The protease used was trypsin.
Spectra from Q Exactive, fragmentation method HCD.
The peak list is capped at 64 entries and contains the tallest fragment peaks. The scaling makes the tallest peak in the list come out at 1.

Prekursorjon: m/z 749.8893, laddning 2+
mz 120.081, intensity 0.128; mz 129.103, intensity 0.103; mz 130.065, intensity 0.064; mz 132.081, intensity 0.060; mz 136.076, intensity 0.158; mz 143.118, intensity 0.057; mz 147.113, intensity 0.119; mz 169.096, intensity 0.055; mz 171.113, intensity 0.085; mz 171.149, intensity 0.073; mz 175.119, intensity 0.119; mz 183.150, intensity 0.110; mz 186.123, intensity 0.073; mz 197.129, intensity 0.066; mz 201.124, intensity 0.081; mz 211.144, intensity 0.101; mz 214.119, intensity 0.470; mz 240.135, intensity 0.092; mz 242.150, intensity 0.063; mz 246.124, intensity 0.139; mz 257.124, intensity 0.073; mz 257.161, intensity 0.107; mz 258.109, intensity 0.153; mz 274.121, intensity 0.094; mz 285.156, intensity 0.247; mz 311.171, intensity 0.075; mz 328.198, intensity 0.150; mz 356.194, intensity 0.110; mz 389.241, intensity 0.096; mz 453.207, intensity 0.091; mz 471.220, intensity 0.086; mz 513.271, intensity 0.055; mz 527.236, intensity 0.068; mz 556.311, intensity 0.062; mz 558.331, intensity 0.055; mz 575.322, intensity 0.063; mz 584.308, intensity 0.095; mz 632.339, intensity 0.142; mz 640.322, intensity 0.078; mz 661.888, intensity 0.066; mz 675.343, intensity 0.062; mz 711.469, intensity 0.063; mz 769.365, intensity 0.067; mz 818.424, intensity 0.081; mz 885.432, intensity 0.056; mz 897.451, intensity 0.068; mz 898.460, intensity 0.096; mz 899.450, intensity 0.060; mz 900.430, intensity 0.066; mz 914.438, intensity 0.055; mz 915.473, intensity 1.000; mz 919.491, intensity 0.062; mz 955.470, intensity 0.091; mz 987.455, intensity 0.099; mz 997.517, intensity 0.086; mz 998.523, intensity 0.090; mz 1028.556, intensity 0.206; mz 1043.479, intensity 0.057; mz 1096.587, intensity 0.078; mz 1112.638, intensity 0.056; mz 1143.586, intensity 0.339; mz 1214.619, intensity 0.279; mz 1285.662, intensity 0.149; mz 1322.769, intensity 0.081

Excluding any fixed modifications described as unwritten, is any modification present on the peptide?
No reportable modification.

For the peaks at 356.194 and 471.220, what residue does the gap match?
The interval measures 115.026 and matches aspartate (D), residue mass 115.027.

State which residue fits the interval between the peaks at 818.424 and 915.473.
The observed gap, 97.049, agrees with the residue mass of proline (P), 97.053.

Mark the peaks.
[(147.113, "y(1)+"), (389.241, "y(3)+"), (575.322, "y(4)+"), (632.339, "y(5)+"), (818.424, "y(6)+"), (915.473, "y(7)+"), (1028.556, "y(8)+"), (1143.586, "y(9)+"), (1214.619, "y(10)+"), (1285.662, "y(11)+"), (214.119, "b(3)+"), (285.156, "b(4)+"), (356.194, "b(5)+"), (471.220, "b(6)+"), (584.308, "b(7)+"), (129.103, "y(1)-H2O+"), (453.207, "b(6)-H2O+"), (186.123, "a(3)+"), (257.161, "a(4)+"), (328.198, "a(5)+"), (556.311, "a(7)+"), (143.118, "internal-VA-CO"), (171.113, "internal-VA"), (183.150, "internal-LP-CO"), (211.144, "internal-LP"), (242.150, "internal-VAA"), (258.109, "internal-AAD"), (640.322, "internal-PWGWL"), (769.365, "internal-PWGWLE")]

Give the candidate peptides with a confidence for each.
GGVAADLPWGWLEK [confident, 99%]

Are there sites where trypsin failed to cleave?
It has none.